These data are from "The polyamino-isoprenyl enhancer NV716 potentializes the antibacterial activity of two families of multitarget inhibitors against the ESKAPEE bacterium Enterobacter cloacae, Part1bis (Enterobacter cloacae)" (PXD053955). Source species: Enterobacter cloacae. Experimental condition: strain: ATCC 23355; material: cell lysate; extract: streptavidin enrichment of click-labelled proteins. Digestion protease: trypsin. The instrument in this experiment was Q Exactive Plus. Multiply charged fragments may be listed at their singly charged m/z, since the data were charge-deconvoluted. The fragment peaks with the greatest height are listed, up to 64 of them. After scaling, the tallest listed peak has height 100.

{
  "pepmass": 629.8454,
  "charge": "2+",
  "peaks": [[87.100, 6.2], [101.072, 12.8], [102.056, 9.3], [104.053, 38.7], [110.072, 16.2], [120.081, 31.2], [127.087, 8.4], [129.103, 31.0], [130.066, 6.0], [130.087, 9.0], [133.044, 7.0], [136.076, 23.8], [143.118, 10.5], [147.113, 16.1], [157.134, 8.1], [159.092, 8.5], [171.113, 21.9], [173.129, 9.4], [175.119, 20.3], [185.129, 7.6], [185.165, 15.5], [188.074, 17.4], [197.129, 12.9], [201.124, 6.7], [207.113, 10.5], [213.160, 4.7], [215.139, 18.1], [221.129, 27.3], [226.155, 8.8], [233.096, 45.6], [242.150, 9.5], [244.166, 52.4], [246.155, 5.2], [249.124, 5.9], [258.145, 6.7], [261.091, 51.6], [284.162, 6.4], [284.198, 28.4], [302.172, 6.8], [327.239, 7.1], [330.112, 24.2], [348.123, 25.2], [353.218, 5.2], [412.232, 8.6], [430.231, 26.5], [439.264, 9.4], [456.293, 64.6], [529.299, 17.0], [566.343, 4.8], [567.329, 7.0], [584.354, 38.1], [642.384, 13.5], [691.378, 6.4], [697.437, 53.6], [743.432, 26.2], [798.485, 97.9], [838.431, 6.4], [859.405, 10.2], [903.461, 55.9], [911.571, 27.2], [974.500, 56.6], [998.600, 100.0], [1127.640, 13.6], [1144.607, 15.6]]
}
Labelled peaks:
* 175.119 = y_1 +R
* 246.155 = y_2 +A
* 456.293 = y_4 +PI
* 584.354 = y_5 +Q
* 697.437 = y_6 +L
* 798.485 = y_7 +T
* 911.571 = y_8 +L
* 998.600 = y_9 +S
* 1127.640 = y_10 +E
* 261.091 = b_2 +ME
* 348.123 = b_3 +S
* 439.264 = y_4-NH3
* 567.329 = y_5-NH3
* 330.112 = b_3-H2O
* 233.096 = a_2
* 157.134 = int. IA-CO
* 173.129 = int. SL-CO
* 185.129 = int. IA
* 197.129 = int. LT-H2O
* 201.124 = int. SL
* 215.139 = int. LT
* 242.150 = int. LQ
* 284.162 = int. SLT-H2O
* 302.172 = int. SLT
* 101.072 = imm(Q)
* 102.056 = imm(E)
* 104.053 = imm(M)
Potential peptides:
1. MESLTLQPIAR, 99%
Elemental formula: C54H95N15O17S
Calculated mass: 1257.6751 Da
Backbone bonds with an ion: 9 of 10
From protein: 3-phosphoshikimate 1-carboxyvinyltransferase (aroA, A0AAW6S159)
Location: 1-11